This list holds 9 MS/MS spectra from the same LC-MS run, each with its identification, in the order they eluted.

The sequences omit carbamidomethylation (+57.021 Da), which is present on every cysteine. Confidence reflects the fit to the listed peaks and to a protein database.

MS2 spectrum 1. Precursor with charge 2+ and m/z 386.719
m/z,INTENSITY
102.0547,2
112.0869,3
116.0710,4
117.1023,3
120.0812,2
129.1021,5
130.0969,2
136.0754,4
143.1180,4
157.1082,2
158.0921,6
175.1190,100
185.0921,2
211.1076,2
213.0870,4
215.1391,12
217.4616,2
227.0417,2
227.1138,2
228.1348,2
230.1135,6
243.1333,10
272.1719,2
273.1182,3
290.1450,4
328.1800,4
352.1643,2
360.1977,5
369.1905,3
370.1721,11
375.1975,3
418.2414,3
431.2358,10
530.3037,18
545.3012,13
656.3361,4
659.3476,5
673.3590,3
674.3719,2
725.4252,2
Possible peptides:
  LEVAGQR	85%
  none of these	15%
Observed mass: 771.423 Da
Fragment assignments:
175.1190	y1
360.1977	y3
431.2358	y4
530.3037	y5
659.3476	y6
243.1333	b2
157.1082	y1-H2O
158.0921	y1-NH3
215.1391	a2
228.1348	VAG internal
102.0547	imm. E
112.0869	imm. R-NH3

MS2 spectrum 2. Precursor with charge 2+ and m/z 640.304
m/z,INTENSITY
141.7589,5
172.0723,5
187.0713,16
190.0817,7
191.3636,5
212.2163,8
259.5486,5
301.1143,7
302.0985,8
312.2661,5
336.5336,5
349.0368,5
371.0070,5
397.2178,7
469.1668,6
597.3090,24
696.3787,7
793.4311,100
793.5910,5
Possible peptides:
  GEDGQPVGGPNPR	90%
Observed mass: 1278.593 Da
Fragment assignments:
597.3090	y6
696.3787	y7
793.4311	y8
397.2178	y8++
187.0713	b2
302.0985	b3
469.1668	b5-H2O
301.1143	DGQ internal

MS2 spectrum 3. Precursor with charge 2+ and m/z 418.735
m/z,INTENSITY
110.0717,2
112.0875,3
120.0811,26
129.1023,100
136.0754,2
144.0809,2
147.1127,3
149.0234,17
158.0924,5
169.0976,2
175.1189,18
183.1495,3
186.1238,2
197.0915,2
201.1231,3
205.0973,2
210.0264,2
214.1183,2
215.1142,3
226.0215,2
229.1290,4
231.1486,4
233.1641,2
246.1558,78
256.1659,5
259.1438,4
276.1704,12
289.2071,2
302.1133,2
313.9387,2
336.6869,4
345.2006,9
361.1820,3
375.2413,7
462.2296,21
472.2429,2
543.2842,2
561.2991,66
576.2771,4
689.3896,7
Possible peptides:
  KFVDATR	85%
  none of these	15%
Observed mass: 835.455 Da
Fragment assignments:
175.1189	y1
462.2296	y4
276.1704	b2
375.2413	b3
561.2991	b5
158.0924	y1-NH3
259.1438	b2-NH3
112.0875	imm. R-NH3
120.0811	imm. F

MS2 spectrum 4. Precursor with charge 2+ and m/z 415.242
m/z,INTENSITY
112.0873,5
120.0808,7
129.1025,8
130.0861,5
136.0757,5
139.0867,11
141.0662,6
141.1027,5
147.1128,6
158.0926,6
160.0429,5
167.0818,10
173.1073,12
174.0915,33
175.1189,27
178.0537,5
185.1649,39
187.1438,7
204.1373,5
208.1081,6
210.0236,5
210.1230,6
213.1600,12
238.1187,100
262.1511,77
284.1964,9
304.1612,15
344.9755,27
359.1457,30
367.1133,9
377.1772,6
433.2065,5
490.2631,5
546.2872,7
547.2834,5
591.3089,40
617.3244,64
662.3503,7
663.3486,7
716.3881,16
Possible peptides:
  LVAEIER	85%
  none of these	15%
Observed mass: 828.469 Da
Fragment assignments:
175.1189	y1
304.1612	y2
546.2872	y4
617.3244	y5
716.3881	y6
213.1600	b2
284.1964	b3
158.0926	y1-NH3
185.1649	a2
112.0873	imm. R-NH3

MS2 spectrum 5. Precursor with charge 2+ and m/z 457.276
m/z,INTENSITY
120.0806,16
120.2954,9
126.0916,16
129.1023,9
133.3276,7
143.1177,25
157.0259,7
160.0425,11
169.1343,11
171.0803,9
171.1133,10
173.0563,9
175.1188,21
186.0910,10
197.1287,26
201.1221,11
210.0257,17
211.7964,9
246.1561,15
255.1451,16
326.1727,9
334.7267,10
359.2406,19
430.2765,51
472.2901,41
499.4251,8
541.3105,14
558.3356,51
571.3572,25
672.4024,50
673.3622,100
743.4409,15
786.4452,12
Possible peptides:
  GIAIEALAR	95%
Observed mass: 912.537 Da
Fragment assignments:
175.1188	y1
246.1561	y2
359.2406	y3
430.2765	y4
672.4024	y6
743.4409	y7
171.1133	b2
541.3105	y5-H2O
143.1177	a2

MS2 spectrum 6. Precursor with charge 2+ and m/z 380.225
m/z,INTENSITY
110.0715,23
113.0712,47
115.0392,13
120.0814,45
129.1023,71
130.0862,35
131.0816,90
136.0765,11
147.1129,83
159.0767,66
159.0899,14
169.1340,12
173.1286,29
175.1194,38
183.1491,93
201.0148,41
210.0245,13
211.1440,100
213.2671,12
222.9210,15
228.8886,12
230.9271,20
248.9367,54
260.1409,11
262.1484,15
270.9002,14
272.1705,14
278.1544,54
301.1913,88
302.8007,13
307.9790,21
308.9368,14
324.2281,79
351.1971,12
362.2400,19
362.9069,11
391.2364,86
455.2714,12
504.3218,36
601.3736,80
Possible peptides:
  GTPILMK	85%
  none of these	15%
Observed mass: 758.435 Da
Fragment assignments:
147.1129	y1
278.1544	y2
391.2364	y3
504.3218	y4
601.3736	y5
301.1913	y5++
159.0767	b2
129.1023	y1-H2O
130.0862	y1-NH3
260.1409	y2-H2O
131.0816	a2
183.1491	PI-CO internal
211.1440	PI internal
324.2281	PIL internal
455.2714	PILM internal

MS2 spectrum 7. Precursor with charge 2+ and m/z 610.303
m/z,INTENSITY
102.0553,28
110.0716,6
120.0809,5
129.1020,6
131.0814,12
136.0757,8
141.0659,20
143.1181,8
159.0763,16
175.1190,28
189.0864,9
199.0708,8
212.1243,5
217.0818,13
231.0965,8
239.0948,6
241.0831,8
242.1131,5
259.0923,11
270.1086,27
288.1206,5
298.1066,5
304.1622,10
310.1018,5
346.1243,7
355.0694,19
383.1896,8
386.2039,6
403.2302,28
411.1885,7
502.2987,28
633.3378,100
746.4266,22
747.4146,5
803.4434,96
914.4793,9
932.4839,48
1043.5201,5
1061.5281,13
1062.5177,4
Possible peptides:
  ASEEGIMVVER	99%
Observed mass: 1218.591 Da
Fragment assignments:
175.1190	y1
304.1622	y2
403.2302	y3
502.2987	y4
633.3378	y5
746.4266	y6
803.4434	y7
932.4839	y8
1061.5281	y9
159.0763	b2
288.1206	b3
386.2039	y3-NH3
914.4793	y8-H2O
1043.5201	y9-H2O
141.0659	b2-H2O
270.1086	b3-H2O
131.0814	a2
189.0864	SE-CO internal
199.0708	SE-H2O internal
217.0818	SE internal
231.0965	EE-CO internal
241.0831	EE-H2O internal
259.0923	EE internal
346.1243	SEE internal
102.0553	imm. E

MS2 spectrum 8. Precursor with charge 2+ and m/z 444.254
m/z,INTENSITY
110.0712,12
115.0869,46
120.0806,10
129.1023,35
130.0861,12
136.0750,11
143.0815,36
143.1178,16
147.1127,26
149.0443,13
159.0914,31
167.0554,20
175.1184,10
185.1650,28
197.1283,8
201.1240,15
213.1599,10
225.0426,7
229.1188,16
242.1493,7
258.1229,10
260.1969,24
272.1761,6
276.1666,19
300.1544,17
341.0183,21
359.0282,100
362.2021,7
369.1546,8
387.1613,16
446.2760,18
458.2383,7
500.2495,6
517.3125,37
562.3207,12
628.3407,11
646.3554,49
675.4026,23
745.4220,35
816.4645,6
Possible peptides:
  AAVEAWLK	99%
Observed mass: 886.493 Da
Fragment assignments:
147.1127	y1
260.1969	y2
446.2760	y3
517.3125	y4
646.3554	y5
745.4220	y6
816.4645	y7
143.0815	b2
242.1493	b3
129.1023	y1-H2O
130.0861	y1-NH3
628.3407	y5-H2O
115.0869	a2
201.1240	VE-CO internal
229.1188	VE internal
258.1229	AW internal
300.1544	AVE internal
500.2495	EAWL internal
159.0914	imm. W

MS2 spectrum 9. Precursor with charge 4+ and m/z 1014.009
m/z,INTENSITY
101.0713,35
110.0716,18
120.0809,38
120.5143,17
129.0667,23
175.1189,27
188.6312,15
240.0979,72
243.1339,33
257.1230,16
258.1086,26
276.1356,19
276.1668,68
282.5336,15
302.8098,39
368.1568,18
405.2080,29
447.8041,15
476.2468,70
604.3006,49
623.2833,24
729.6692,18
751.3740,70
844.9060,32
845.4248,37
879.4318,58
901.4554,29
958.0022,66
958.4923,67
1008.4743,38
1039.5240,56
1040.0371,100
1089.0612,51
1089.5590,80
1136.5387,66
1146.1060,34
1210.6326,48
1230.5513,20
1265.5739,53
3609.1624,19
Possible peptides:
  VFNFDPHEIAANPVHLLYVLEQQIEQEQFQAETR	90%
Observed mass: 4052.007 Da
Fragment assignments:
175.1189	y1
276.1668	y2
405.2080	y3
476.2468	y4
604.3006	y5
751.3740	y6
879.4318	y7
1008.4743	y8
1136.5387	y9
1265.5739	y10
623.2833	b5
844.9060	b15++
901.4554	b16++
958.0022	b17++
1039.5240	b18++
1089.0612	b19++
240.0979	EQ-H2O internal
243.1339	EI internal
257.1230	QQ internal
258.1086	EQ internal
276.1356	QF internal
101.0713	imm. Q
110.0716	imm. H
120.0809	imm. F
1089.5590	b19++ M+1

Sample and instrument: Digested with trypsin.